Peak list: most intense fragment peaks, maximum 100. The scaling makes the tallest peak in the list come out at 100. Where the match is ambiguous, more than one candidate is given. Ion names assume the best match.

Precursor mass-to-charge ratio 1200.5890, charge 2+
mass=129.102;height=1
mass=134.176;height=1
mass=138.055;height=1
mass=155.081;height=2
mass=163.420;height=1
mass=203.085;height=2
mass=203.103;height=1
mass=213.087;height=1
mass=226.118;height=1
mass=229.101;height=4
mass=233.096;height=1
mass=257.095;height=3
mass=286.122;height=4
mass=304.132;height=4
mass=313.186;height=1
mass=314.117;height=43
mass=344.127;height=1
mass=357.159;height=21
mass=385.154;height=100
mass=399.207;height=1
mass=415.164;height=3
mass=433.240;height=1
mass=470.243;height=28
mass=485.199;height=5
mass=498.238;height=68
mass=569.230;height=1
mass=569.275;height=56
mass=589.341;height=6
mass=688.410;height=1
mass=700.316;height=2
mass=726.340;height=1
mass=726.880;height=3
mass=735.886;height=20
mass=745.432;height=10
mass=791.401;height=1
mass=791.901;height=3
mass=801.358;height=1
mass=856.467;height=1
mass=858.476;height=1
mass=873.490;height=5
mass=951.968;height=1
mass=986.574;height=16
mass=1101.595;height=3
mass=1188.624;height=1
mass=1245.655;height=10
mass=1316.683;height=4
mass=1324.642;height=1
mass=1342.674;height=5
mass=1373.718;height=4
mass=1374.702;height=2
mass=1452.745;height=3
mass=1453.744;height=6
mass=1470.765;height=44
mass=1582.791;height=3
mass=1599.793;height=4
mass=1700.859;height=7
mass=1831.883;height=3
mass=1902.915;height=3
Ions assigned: 433.240 is y4, 589.341 is y5 +R, 688.410 is y6 +V, 745.432 is y7 +G, 873.490 is y8 +Q, 986.574 is y9 +L, 1101.595 is y10 +D, 1188.624 is y11 +S, 1245.655 is y12 +G, 1316.683 is y13 +A, 1373.718 is y14 +G, 1470.765 is y15 +P, 735.886 is y15^2+, 1700.859 is y17 +TE, 1831.883 is y18 +M, 951.968 is y19^2+ +A, 257.095 is b2 +C[+39.9949]I, 314.117 is b3 +G, 385.154 is b4 +A, 498.238 is b5 +I, 569.275 is b6 +A, 700.316 is b7 +M, 801.358 is b8 +T, 129.102 is y1-H2O, 856.467 is y8-NH3, 1452.745 is y15-H2O, 1453.744 is y15-NH3, 726.880 is y15-H2O^2+, 1582.791 is y16-NH3, 791.401 is y16-H2O^2+, 791.901 is y16-NH3^2+, 229.101 is a2, 286.122 is a3, 357.159 is a4, 470.243 is a5, 155.081 is internal-PG, 203.085 is internal-AM, 226.118 is internal-PGA, 233.096 is internal-MT, 304.132 is internal-AMT, 313.186 is internal-GAIA, 485.199 is internal-PGAGSD
ID: C[+39.9949]IGAIAMTEPGAGSDLQGVRTNAK
Estimated confidence: 75%

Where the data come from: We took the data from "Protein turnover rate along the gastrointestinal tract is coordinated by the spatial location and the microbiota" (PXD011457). Source species: Mus musculus. Proteolytic enzyme: trypsin. The data were collected using HCD fragmentation.